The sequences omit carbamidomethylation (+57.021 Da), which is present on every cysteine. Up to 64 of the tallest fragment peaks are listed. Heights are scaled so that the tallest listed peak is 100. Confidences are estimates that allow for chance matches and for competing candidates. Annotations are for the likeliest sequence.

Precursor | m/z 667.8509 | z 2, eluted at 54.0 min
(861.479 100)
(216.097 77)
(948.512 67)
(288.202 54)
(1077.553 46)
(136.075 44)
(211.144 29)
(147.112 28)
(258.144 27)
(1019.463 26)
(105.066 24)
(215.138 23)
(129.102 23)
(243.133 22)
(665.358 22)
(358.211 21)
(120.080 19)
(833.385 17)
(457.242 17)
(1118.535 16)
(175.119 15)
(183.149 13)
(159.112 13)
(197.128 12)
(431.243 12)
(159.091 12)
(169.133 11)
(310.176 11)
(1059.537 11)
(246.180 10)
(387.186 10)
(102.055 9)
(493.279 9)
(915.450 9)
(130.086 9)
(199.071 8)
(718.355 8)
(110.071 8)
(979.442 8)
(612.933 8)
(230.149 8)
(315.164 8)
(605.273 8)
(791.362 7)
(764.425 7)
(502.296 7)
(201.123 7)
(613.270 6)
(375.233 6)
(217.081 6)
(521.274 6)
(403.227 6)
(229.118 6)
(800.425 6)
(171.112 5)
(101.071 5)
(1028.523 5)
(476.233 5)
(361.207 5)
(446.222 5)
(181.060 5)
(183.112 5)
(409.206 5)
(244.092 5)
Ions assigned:
y1	175.119
y2	288.202
y3	403.227
y4	502.296
y5	665.358
y6	764.425
y7	861.479
y7^2	431.243
y8	948.512
y9	1077.553
b3	258.144
b4	387.186
y9-H2O	1059.537
a3	230.149
int. PV-CO	169.133
int. GI	171.112
int. PV	197.128
int. ES-H2O	199.071
int. DL-CO	201.123
int. IE-CO	215.138
int. ES	217.081
int. DL	229.118
int. IE	243.133
immonium E	102.055
immonium Y	136.075
Rank 1: SGIESPVYVDLR
Reliability: very strong
Other contenders: none
Molecular formula: C59H95N15O20
Calculated mass: 1333.6878 Da
Explained intensity: 52%
Bonds covered: 9 of 11
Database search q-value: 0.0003
Residues whose order the peaks leave open: S1-I3

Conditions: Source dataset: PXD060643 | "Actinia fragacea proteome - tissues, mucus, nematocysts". Origin (species): Actinia fragacea. Sample details: material: nematocysts; extract: SDT buffer protein extract, trypsin digest. Peptides were generated by digestion with trypsin. Spectra were acquired on Q Exactive HF.